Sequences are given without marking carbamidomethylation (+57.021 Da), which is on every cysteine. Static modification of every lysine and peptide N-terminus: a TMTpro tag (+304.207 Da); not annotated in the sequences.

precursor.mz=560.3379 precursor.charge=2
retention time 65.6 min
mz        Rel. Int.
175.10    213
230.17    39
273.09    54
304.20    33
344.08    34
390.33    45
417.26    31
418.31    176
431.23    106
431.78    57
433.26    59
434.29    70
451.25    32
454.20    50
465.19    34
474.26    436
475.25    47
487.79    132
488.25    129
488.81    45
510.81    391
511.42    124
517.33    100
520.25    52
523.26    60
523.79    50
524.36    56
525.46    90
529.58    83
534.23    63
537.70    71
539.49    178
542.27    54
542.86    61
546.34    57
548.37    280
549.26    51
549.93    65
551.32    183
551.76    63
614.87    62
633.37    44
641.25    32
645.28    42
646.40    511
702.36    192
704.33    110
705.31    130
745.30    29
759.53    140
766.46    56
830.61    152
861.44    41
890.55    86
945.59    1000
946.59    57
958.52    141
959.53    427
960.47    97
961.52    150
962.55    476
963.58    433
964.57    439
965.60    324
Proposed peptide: IVELADR (low, 60%) or IVEIADR (very low, 30%) or LVEIADR (very low, 5%)
Observed mass: 1118.661 Da
Peak annotations, assuming the first:
175.10	y1
474.26	y4
702.36	y6
418.31	b1
517.33	b2
646.40	b3
759.53	b4
830.61	b5
945.59	b6
273.09	y2-NH3
344.08	y3-NH3
390.33	a1
551.32	precursor-H2O++
475.25	y4 M+1
946.59	b6 M+1

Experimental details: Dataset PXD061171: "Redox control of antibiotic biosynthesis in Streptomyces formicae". Taxonomy: Streptomyces formicae. Experimental condition: material: whole-cell biomass; medium: SFM agar; time: 5 days growth. Protease: trypsin. The instrument in this experiment was Orbitrap Eclipse; ions were fragmented by CID. Fragment masses are of low resolution, good to about 0.5 m/z.